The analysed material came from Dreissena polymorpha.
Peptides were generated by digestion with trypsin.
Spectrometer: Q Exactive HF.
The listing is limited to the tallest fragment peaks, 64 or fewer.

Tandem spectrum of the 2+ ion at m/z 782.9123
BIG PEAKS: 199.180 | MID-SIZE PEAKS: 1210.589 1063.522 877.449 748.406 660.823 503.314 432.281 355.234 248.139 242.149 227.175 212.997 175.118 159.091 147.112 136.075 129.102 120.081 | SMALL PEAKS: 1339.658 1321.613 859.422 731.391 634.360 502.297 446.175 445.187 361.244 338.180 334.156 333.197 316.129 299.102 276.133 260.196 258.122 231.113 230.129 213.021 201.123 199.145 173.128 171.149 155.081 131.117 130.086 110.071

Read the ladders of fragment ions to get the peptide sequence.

The uncharged mass of the precursor at m/z 782.9123 (2+) is 1563.810 Da.

Reading from the C-terminal end, the y series starts at water plus a proton (19.018):
y1 147.112: +128.094 = K
y2 260.196: +113.084 = L/I
y3 361.244: +101.048 = T
y4 432.281: +71.037 = A
y5 503.314: +71.033 = A
y6 634.360: +131.046 = M
y7 748.406: +114.046 = N
y8 877.449: +129.043 = E
y9 1063.522: +186.073 = W
y10 1210.589: +147.067 = F
Delta (MH+ - last y): 354.23 = a stretch that the mass alone does not identify

b series read N-terminus first; origin at a proton (1.007):
b2 227.175: +226.168 = tentatively L/I + L/I
b3 355.234: +128.059 = Q
b4 502.297: +147.063 = F

Reading, N- to C-terminus: (226.168 Da)QFWENMAATLK (unresolved stretches are given as masses). L stands for leucine or isoleucine, which have the same mass.

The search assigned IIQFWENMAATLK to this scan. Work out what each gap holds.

- II: calculated 226.168, observed 226.168
Whole peptide: calculated 1563.812 Da, measured 1563.810.

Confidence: secure
Annotation:
imm(F)	120.08
y1-H2O	129.10
y1-NH3	130.09
y1	147.11
imm(W)	159.09
a2	199.18
b2	227.18
IQ internal	242.15
QF-CO internal	248.14
y2	260.20
QF internal	276.13
WE internal	316.13
FW internal	334.16
b3	355.23
y3	361.24
y4	432.28
b4	502.30
y5	503.31
y6	634.36
y11-H2O^2	660.82
y7	748.41
y8	877.45
y9	1063.52
y10	1210.59
y11-NH3	1321.61